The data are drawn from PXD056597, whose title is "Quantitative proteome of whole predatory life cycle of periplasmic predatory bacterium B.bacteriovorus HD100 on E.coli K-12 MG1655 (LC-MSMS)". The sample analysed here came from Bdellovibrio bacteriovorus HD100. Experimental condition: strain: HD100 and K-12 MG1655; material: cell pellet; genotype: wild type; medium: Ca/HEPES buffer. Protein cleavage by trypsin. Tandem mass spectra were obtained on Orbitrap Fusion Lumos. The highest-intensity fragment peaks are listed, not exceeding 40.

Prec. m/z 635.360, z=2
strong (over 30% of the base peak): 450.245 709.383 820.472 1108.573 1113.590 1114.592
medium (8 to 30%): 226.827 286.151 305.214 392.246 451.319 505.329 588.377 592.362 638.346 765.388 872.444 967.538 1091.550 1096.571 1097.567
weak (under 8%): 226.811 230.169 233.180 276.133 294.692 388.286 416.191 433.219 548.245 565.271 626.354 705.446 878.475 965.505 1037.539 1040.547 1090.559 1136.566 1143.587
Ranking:
* [TMTpro]-SISLDFQR, probability 99%
Modifications: a TMTpro tag on the N-terminus
Calculated monoisotopic mass: 1268.7049 Da
Explained intensity: 38%
Bonds covered: 6 of 7
Protein match: Putative Mg chelatase (Bd2797, Q6MJI0)
Precursor neutral mass: 1268.705 Da
Order not shown by the fragments: Q7-R8
Labelled peaks:
m/z 450.245: y3
m/z 565.271: y4
m/z 765.388: y6
m/z 878.475: y7
m/z 392.246: b1
m/z 505.329: b2
m/z 592.362: b3
m/z 705.446: b4
m/z 820.472: b5
m/z 967.538: b6
m/z 286.151: y2-NH3
m/z 433.219: y3-NH3
m/z 548.245: y4-NH3
m/z 626.354: prec-H2O^2
m/z 305.214: cleaved tag